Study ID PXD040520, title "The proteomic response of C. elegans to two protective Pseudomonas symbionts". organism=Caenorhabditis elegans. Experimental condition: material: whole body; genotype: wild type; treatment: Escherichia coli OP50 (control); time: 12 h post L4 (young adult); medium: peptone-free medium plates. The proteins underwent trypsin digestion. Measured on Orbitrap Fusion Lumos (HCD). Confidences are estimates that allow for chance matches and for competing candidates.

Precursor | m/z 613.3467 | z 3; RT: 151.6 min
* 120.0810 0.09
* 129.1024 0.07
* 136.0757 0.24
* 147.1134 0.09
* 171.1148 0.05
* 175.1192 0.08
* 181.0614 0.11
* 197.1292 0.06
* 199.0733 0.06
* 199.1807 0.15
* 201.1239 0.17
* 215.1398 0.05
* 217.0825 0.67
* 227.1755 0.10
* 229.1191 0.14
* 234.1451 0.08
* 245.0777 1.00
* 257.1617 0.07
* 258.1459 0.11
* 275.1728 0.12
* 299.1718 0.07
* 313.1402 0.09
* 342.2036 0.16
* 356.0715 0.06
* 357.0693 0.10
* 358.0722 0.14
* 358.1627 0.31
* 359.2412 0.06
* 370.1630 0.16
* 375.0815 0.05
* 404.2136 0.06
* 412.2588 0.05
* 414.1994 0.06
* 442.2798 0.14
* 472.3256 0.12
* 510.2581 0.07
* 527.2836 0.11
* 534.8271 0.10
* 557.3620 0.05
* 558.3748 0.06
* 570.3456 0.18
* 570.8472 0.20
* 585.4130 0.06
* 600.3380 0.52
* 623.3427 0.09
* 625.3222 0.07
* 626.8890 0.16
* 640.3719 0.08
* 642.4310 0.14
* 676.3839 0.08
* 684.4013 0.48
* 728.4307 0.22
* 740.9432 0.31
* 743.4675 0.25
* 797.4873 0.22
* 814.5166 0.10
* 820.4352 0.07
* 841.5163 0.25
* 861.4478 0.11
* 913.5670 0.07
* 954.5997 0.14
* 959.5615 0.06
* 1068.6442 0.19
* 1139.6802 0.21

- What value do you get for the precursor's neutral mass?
  Take the m/z, subtract 1.00728, multiply what remains by 3, and you get 1837.018 Da.

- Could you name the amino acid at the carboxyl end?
  Lysine [K].

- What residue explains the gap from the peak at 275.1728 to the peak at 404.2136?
  The interval measures 129.0408 and matches glutamate (E), residue mass 129.0426.

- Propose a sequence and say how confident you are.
  1) DELLDIANLLKPVEQK, probability 99%

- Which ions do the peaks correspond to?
  245.0777 -> b(2); 217.0825 -> a(2); 600.3380 -> y(5); 684.4013 -> y(12)++; 358.1627 -> b(3); 740.9432 -> y(13)++; 841.5163 -> y(7); 797.4873 -> y(14)++; 728.4307 -> y(6); 1139.6802 -> y(10); 570.8472 -> y(10)++ isotope; 1068.6442 -> y(9); 570.3456 -> y(10)++; 201.1239 -> int. LD-CO; 626.8890 -> y(11)++; 342.2036 -> int. LLD; 199.1807 -> int. LL-CO; 229.1191 -> int. LD; 954.5997 -> y(8); 275.1728 -> y(2); 258.1459 -> y(2)-NH3; 534.8271 -> y(9)++; 227.1755 -> int. LL; 147.1134 -> y(1); 299.1718 -> int. IAN; 129.1024 -> y(1)-H2O; 257.1617 -> y(2)-H2O; 404.2136 -> y(3); 197.1292 -> int. PV; 414.1994 -> int. DIAN; 412.2588 -> y(7)-H2O++

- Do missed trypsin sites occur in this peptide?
  Count: 0.